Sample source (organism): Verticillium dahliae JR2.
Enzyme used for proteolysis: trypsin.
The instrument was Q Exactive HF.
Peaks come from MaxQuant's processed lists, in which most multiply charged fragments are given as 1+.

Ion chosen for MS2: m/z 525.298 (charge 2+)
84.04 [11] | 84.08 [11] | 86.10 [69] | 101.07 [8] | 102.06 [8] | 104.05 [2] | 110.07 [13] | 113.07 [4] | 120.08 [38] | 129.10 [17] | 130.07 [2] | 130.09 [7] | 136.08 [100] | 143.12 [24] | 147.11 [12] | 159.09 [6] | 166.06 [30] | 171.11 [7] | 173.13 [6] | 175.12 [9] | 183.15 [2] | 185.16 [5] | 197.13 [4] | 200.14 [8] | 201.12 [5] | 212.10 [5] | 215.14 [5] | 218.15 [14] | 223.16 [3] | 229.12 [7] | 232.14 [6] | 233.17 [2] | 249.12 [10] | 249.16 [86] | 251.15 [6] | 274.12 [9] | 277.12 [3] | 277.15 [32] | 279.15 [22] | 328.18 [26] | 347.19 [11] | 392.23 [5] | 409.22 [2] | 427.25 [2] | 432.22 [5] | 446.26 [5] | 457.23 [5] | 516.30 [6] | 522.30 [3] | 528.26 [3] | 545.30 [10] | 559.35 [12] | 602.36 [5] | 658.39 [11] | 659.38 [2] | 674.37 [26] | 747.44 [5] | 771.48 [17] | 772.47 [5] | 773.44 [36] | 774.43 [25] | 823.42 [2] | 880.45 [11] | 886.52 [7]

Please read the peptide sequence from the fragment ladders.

Neutral mass 1048.581 Da (precursor m/z 525.298, 2+).

Beginning at water plus a proton (19.018), read the y ions from the C-terminus:
y1 147.11: +128.09 = K
y2 218.15: +71.04 = A
y3 347.19: +129.04 = E
y4 446.26: +99.07 = V
y5 559.35: +113.09 = L/I
y6 674.37: +115.02 = D
y7 773.44: +99.07 = V
y8 886.52: +113.08 = L/I
Between the last y ion and the whole peptide (MH+): 163.07 = Y

The matching peptide is YLVDLVEAK; 1048.580 Da is its calculated mass. The steps do not tell L from I, so the letters chosen there are not shown by the ladders.

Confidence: 0.99
Ions assigned:
84.04,immonium E-H2O
84.08,immonium K-NH3
86.10,immonium L/I
102.06,immonium E
129.10,y1-H2O+
130.09,y1-NH3+
136.08,immonium Y
147.11,y1+
200.14,y2-H2O+
201.12,y2-NH3+
218.15,y2+
229.12,DL internal
249.16,a2+
277.15,b2+
347.19,y3+
427.25,VDLV internal
446.26,y4+
457.23,DLVE internal
516.30,parent-H2O++
559.35,y5+
674.37,y6+
773.44,y7+
886.52,y8+